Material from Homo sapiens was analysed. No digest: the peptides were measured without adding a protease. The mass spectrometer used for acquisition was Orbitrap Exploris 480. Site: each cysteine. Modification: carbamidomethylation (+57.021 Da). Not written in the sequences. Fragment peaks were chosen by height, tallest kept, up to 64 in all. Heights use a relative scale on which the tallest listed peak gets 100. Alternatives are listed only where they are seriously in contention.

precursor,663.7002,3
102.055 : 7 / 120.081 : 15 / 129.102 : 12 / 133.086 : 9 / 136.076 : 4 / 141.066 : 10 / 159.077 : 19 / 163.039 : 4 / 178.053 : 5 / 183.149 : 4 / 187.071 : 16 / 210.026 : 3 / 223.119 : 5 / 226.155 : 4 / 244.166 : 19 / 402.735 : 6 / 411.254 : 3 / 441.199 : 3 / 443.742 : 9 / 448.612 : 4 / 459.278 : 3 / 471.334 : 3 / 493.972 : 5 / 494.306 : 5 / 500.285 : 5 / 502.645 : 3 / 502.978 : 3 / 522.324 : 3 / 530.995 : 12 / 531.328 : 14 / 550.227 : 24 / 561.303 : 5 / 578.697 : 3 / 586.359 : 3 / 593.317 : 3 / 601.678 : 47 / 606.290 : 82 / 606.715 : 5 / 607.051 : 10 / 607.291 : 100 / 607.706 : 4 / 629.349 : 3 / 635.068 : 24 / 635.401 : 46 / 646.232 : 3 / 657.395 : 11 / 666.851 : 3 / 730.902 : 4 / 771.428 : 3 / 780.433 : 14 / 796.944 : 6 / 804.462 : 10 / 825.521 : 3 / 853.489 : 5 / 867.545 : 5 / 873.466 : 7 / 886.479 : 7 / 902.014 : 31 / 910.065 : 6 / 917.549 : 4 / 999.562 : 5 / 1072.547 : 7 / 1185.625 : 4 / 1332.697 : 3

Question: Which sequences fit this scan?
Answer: GEPLGRVSFELFADKVPK
Estimated probability: 99%
Other contenders: -

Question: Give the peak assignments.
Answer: 102.055 [imm E]; 120.081 [imm F]; 129.102 [y_1-H2O]; 159.077 [a_2]; 187.071 [b_2]; 226.155 [y_2-H2O]; 244.166 [y_2]; 402.735 [y_7++]; 459.278 [y_8++]; 471.334 [y_4]; 586.359 [y_5]; 593.317 [b_11++]; 601.678 [y_16+++]; 657.395 [y_6]; 666.851 [b_12++]; 796.944 [y_14++]; 804.462 [y_7]; 853.489 [y_15++]; 873.466 [b_16++]; 902.014 [y_16++]; 917.549 [y_8]; 1072.547 [b_10]; 1185.625 [b_11]; 1332.697 [b_12]